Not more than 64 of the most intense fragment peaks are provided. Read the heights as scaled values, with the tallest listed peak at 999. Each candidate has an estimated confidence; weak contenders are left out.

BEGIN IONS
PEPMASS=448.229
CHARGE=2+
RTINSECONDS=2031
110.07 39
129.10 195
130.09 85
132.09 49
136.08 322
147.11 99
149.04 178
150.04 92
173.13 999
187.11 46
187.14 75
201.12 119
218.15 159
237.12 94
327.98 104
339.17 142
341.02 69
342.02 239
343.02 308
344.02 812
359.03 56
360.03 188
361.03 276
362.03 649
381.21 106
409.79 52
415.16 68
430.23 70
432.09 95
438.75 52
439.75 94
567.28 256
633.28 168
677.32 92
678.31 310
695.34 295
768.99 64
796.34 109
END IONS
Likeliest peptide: SLQGEYAK, 0.99
Modified residues: none
Molecular formula: C39H62N10O14
Explained intensity: 44%
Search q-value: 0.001
Observed mass: 894.443 Da
Residues the ladder does not order: S1-L2, G4-E5
Identified fragments:
y1-H2O: 129.10
y1-NH3: 130.09
immonium Y: 136.08
y1: 147.11
a2: 173.13
b2: 201.12
y2: 218.15
y6-H2O 2+: 339.17
y3: 381.21
y5: 567.28
y6-H2O: 677.32
b6: 678.31
y6: 695.34

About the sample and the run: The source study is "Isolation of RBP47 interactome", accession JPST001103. The sample was sourced from Arabidopsis thaliana. Sample conditions: material: leaf; extract: anti-GFP immunoprecipitate, on-bead tryptic digest. enzyme=trypsin. Data acquired on LTQ Orbitrap.